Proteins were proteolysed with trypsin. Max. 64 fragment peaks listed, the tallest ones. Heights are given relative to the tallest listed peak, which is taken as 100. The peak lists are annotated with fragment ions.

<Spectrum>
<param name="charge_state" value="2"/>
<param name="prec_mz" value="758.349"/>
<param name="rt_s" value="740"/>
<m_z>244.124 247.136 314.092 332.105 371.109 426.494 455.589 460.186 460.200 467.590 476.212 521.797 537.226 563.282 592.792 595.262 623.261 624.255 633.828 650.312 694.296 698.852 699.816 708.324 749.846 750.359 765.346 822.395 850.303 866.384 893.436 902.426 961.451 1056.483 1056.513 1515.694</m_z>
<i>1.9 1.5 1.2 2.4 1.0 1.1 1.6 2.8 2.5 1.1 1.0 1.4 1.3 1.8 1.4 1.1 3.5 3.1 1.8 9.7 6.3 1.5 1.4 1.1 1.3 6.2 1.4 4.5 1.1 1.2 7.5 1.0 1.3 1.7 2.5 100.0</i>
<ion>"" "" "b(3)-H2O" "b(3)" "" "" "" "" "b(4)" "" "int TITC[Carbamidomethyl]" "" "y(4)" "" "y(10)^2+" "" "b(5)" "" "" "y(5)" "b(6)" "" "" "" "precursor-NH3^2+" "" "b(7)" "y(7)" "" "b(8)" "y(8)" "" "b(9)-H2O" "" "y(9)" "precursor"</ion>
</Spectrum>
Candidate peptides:
1. TDDKYAATITC[Carbamidomethyl]EK, probability 0.99
Modifications: carbamidomethylation on C11
Chemical formula: C63H102N16O25S
Intensity explained: 81%
Residues the ladder does not order: T1-D3, T10-K13